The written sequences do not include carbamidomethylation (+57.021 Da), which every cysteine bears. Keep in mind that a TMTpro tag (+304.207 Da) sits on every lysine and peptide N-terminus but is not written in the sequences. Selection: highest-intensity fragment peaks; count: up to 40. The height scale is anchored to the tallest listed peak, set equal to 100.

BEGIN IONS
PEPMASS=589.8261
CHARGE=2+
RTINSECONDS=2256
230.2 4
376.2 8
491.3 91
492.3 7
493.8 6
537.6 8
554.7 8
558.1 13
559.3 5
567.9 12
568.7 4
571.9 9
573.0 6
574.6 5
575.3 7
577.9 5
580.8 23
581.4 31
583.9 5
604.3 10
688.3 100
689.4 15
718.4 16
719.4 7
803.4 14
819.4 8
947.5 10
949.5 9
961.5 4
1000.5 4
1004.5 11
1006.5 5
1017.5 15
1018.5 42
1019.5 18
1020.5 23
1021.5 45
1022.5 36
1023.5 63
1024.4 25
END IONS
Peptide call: ADINTQGR
Est. probability: 0.99
Alternative assignments: n/a
Modified residues: only the fixed ones
Precursor error: +0.0 ppm
Share of listed intensity explained: 44%
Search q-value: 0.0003
Source protein: WD repeat and coiled-coil-containing protein (WDCP, Q9H6R7)
Location: 151-158
Order not shown by the fragments: none
Ions assigned:
mz,ion
376.2,b1
491.3,b2
492.3,b2 isotope
575.3,y5
580.8,precursor-18^2+
604.3,b3
688.3,y6
689.4,y6 isotope
718.4,b4
719.4,b4 isotope
803.4,y7
819.4,b5
947.5,b6
1004.5,b7

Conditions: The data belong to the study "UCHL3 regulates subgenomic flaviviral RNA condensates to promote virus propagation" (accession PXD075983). The sample under study is from Homo sapiens. The protease here was trypsin. Mass spectrometer Q Exactive HF, fragmentation CID. Expect fragment mass errors of up to 0.5 m/z.